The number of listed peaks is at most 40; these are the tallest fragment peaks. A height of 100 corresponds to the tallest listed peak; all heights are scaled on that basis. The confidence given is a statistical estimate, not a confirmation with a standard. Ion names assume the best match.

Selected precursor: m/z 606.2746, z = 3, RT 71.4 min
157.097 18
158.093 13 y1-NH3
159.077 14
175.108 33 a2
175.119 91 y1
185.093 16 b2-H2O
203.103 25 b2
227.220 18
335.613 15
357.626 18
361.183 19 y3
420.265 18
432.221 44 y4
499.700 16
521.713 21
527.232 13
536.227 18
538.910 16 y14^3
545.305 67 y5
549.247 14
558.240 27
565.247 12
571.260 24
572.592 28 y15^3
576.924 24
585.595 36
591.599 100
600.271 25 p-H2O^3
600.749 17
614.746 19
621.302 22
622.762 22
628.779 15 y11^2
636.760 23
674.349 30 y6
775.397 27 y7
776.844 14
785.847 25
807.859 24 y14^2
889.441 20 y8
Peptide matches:
1. TTMQVDTLNTELAGER with a calcium ion in place of two protons (+37.947 Da); the site is not settled 90%
Protein match: Myosin-10 isoform X1 (myh10, A0A8M3BA62) | Observed mass: 1815.802 Da

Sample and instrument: Taxon: Danio rerio. Cleavage enzyme: trypsin. Dissociation method: HCD.